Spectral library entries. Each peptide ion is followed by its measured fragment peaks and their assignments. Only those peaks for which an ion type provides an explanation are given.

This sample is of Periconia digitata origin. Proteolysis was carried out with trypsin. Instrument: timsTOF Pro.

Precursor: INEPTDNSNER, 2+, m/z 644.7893
357.174,0.08 <b3+>
522.220,0.03 <y9-H2O++>
619.270,0.06 <y5+>
653.271,0.02 <b6-NH3+>
734.300,0.06 <y6+>
835.349,0.11 <y7+>
932.399,1.00 <y8+>
1061.445,0.19 <y9+>
1175.488,0.05 <y10+>
P(correct): 0.99

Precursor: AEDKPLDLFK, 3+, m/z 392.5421
271.129,0.07 <b5++>
326.169,0.09 <internal PLD>
366.712,0.04 <y6++>
439.252,0.03 <internal PLDL>
541.261,0.05 <b5+>
635.370,0.12 <y5+>
714.401,0.08 <y6-H2O+>
732.425,1.00 <y6+>
769.361,0.15 <b7+>
860.517,0.01 <y7+>
882.449,0.02 <b8+>
P(correct): 0.99

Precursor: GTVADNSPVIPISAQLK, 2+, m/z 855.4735
400.178,0.03 <internal VADN>
444.204,0.12 <b5+>
459.288,0.03 <y4+>
541.218,0.05 <b6-NH3+>
546.325,0.09 <y5+>
558.245,0.07 <b6+>
617.286,0.04 <a7+>
627.269,0.27 <b7-H2O+>
628.254,0.08 <b7-NH3+>
645.281,0.37 <b7+>
756.454,1.00 <y7+>
823.391,0.05 <b9-H2O+>
841.402,0.08 <b9+>
869.537,0.13 <y8+>
936.478,0.03 <b10-H2O+>
937.463,0.20 <b10-NH3+>
954.487,0.50 <b10+>
968.594,0.02 <y9+>
1065.659,0.66 <y10+>
1152.697,0.19 <y11+>
1164.622,0.06 <b12+>
1266.720,0.07 <y12+>
1381.780,0.02 <y13+>
1452.793,0.23 <y14+>
1551.847,0.04 <y15+>
P(correct): 0.99

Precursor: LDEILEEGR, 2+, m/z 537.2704
358.157,0.11 <b3+>
471.725,0.01 <y8-H2O++>
490.223,0.27 <y4+>
585.301,0.04 <y5-H2O+>
603.300,1.00 <y5+>
716.391,0.26 <y6+>
845.427,0.29 <y7+>
960.468,0.70 <y8+>
1073.533,0.21 <precursor+>
P(correct): 0.99

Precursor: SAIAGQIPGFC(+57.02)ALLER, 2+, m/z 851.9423
511.248,0.06 <b6-NH3+>
528.274,0.23 <b6+>
601.372,0.03 <y5+>
623.348,0.05 <b7-H2O+>
641.360,0.44 <b7+>
738.412,0.06 <b8+>
761.403,0.04 <y6+>
908.470,0.03 <y7+>
942.515,0.03 <b10+>
1062.534,1.00 <y9+>
1102.543,0.04 <b11+>
1175.617,0.04 <y10+>
1176.620,0.05 <y10+ isotope>
1303.674,0.03 <y11+>
1360.693,0.08 <y12+>
1414.689,0.05 <y13-NH3+>
P(correct): 0.99